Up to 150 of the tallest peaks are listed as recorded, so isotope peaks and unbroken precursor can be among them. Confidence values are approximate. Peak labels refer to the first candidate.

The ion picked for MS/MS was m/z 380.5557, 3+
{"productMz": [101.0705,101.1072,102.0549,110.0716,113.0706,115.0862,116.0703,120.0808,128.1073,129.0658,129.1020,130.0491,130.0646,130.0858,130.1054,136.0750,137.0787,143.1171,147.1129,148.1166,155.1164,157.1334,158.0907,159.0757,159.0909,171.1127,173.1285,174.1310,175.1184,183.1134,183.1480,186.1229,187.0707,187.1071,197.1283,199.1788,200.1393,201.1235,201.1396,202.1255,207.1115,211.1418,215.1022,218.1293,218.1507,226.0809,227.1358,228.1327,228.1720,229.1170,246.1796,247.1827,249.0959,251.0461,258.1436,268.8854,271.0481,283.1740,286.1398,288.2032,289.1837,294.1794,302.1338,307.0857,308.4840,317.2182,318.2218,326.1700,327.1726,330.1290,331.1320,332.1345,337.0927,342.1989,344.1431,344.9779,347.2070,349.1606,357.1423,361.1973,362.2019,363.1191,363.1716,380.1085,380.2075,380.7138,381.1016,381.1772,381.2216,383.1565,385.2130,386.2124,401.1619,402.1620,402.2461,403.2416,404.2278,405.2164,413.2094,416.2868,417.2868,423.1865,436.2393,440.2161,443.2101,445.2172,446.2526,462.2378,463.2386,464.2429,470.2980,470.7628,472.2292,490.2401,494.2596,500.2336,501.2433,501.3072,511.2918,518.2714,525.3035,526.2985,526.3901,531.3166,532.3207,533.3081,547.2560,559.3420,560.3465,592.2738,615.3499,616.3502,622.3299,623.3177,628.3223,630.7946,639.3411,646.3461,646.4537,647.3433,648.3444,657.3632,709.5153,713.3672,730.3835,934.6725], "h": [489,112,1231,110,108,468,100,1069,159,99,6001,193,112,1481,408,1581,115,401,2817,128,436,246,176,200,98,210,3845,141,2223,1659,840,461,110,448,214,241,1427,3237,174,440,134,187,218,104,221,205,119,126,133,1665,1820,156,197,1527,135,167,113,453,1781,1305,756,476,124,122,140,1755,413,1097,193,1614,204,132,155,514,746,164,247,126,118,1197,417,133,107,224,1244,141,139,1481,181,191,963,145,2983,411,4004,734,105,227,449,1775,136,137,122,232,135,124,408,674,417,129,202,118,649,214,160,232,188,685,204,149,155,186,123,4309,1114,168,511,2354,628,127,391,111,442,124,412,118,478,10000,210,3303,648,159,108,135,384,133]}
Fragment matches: immonium K = 101.1072 | y1-17 = 158.0907 | y1 = 175.1184 | b2-17 = 183.1134 | b4-17^2 = 197.1283 | b2 = 200.1393 | y2 = 288.2032 | b7-17^2 = 361.1973 | y3 = 402.2461 | y8^2 = 470.7628 | b5 = 525.3035 | y9-17^2 = 526.2985 | y5 = 615.3499 | y5 13C = 616.3502 | b6 = 639.3411 | y6 = 730.3835
Proposed sequence: AKPLDNVNIR
Certainty: very high
PTMs: none | Monoisotopic mass: 1138.6459 Da | Explained intensity: 14% | Species: Bacillus subtilis | Observed mass: 1138.645 Da | Peptide ends: one end was not made by the enzyme

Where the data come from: The sample analysed here came from Bacillus subtilis. The sample: strain: NCIB3610. Proteins were proteolysed with trypsin. Source instrument: Q Exactive.